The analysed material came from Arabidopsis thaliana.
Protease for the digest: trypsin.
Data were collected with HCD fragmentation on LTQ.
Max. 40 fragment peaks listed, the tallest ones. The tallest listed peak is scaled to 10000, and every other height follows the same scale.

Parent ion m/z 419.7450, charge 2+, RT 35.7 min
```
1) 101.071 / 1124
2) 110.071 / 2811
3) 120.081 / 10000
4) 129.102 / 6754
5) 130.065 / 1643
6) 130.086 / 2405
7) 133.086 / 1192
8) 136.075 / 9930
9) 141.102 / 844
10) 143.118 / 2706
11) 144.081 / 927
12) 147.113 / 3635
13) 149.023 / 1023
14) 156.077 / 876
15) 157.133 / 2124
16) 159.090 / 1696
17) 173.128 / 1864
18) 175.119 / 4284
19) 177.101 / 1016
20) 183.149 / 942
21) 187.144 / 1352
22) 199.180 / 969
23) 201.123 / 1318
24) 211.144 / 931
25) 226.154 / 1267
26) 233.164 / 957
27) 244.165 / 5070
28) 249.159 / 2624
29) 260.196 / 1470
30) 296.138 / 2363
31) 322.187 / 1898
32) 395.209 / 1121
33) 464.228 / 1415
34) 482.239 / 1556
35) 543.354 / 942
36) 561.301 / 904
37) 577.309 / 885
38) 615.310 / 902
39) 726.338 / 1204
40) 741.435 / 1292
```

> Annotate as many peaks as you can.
[(147.11, "y1"), (244.17, "y2"), (543.35, "y5"), (296.14, "b3"), (482.24, "b5"), (129.10, "y1-H2O"), (130.09, "y1-NH3"), (226.15, "y2-H2O"), (464.23, "b5-H2O"), (577.31, "b6-H2O"), (110.07, "Imm-H")]

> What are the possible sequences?
TGHSVLPK (prob. 98%)

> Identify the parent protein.
Aldo-keto reductase family 4 member C8 (AKR4C8, O80944), residues 245 to 252 (shared; other genes: 1).